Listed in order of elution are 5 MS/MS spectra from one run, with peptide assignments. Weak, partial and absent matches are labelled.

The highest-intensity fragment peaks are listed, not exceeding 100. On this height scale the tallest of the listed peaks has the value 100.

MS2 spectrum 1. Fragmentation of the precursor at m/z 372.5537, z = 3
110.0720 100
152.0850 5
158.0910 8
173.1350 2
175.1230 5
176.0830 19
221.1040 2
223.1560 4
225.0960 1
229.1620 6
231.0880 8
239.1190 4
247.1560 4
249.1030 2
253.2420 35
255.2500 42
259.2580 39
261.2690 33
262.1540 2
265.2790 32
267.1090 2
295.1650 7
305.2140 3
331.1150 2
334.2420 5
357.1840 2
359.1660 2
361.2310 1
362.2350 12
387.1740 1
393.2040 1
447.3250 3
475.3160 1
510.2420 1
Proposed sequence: (+304.21)-GLLEHSR, 80%
Neutral mass: 1114.639 Da
Labelled peaks:
- 110.0720: H immonium
- 158.0910: y1-NH3
- 262.1540: y2
- 305.2140: whole tag
- 334.2420: a1
- 362.2350: b1
- 447.3250: a2
- 475.3160: b2
- 510.2420: y4-H2O

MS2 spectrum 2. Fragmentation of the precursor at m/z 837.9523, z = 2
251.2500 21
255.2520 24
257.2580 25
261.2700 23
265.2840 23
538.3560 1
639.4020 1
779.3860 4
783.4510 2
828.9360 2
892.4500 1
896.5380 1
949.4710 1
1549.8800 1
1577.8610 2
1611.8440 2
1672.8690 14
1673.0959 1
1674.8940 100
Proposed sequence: (+304.21)-C(+57.02)AQDLGSTSK(+304.21), 90%
Intensity explained: 44%; Neutral mass: 1673.890 Da; Residues the ladder does not order: C1-D4, S9-K10
Labelled peaks:
- 538.3560: y2
- 639.4020: y3
- 783.4510: y5
- 828.9360: prec-H2O 2+
- 892.4500: b5
- 896.5380: y6
- 949.4710: b6
- 1674.8940: prec

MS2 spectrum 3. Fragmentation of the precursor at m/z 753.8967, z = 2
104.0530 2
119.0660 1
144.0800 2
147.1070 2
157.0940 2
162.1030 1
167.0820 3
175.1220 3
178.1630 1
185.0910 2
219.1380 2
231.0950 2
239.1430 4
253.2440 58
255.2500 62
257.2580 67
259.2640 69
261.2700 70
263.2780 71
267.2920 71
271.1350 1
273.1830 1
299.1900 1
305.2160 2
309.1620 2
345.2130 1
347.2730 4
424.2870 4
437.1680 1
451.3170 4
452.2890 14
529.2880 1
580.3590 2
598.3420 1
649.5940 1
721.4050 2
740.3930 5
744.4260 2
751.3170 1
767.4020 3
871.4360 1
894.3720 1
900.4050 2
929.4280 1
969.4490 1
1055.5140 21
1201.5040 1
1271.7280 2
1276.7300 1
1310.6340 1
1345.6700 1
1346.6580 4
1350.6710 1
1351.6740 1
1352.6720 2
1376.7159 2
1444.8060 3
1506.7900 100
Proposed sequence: (+304.21)-FPSMC(+57.02)EK(+304.21), 90%
Intensity explained: 22%; Neutral mass: 1505.779 Da; Residues the ladder does not order: P2-S3
Labelled peaks:
- 104.0530: M immonium
- 424.2870: a1
- 451.3170: y1
- 452.2890: b1
- 580.3590: y2
- 740.3930: y3
- 767.4020: b4
- 871.4360: y4
- 1055.5140: y6
- 1506.7900: prec

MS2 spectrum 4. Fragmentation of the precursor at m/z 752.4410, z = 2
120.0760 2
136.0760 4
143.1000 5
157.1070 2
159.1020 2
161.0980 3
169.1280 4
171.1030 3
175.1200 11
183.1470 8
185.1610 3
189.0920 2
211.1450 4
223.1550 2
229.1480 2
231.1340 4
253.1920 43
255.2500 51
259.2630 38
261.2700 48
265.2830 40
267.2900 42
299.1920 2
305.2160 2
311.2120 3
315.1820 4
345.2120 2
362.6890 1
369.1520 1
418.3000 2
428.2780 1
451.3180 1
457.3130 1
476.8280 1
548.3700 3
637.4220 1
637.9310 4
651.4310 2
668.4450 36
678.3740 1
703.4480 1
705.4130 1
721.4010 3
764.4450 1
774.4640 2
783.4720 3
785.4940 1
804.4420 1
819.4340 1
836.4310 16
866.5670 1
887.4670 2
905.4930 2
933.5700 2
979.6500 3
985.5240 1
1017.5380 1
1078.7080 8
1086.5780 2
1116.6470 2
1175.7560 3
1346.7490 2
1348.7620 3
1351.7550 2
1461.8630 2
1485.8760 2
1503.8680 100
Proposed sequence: (+304.21)-LTSDDPLAVLR, 90%
Intensity explained: 32%; Taxon: Cricetulus griseus; Neutral mass: 1502.867 Da; Residues the ladder does not order: S3-D4, P6-L10
Labelled peaks:
- 157.1070: y1-H2O
- 175.1200: y1
- 305.2160: whole tag
- 418.3000: b1
- 668.4450: y6
- 721.4010: b4
- 783.4720: y7
- 836.4310: b5
- 985.5240: y9
- 1086.5780: y10
- 1503.8680: prec

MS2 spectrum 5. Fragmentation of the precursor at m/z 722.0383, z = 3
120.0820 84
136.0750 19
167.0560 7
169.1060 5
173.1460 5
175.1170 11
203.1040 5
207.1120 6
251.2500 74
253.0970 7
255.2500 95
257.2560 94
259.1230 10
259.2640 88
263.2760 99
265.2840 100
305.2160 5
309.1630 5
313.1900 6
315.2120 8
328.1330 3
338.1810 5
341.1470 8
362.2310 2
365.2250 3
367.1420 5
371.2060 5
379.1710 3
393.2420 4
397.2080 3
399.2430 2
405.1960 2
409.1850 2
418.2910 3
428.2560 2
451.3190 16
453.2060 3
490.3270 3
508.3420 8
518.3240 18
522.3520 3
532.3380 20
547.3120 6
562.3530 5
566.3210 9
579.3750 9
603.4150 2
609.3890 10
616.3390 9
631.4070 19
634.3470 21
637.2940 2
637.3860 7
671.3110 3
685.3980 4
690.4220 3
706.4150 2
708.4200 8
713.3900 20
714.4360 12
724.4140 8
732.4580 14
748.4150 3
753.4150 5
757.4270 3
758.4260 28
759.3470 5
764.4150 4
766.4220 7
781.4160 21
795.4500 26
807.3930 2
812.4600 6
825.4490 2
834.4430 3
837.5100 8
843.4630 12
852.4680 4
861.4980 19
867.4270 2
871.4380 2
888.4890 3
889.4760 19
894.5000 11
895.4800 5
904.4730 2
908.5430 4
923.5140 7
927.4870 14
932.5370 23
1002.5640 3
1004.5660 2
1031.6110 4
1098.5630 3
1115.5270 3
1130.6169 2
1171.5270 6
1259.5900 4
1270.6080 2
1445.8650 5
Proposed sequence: (+304.21)-GGQSFIVGDQISFADYR, 99%
Intensity explained: 16%; Neutral mass: 2163.093 Da; Residues the ladder does not order: G2-Q3, G8-Q10, I11-S12, F13-A14
Labelled peaks:
- 120.0820: F immonium
- 136.0750: Y immonium
- 175.1170: y1
- 338.1810: y2
- 362.2310: b1
- 453.2060: y3
- 547.3120: b3
- 616.3390: b4-H2O
- 634.3470: b4
- 671.3110: y5
- 753.4150: a5
- 781.4160: b5
- 871.4380: y7
- 894.5000: b6
- 1171.5270: y10
- 1270.6080: y11

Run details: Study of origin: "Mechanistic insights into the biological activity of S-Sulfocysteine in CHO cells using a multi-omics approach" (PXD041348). Sample source (organism): Cricetulus griseus. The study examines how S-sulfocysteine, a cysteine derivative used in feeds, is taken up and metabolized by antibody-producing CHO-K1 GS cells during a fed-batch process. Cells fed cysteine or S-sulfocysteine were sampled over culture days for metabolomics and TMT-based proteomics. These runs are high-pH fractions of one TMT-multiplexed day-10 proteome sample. Sample conditions: run type: fraction series; strain: CHO-K1 GS; material: cells; extract: tryptic peptides, high pH reversed-phase fraction; fraction: fraction 3. The sample was digested using trypsin. Analysis was carried out on timsTOF Pro.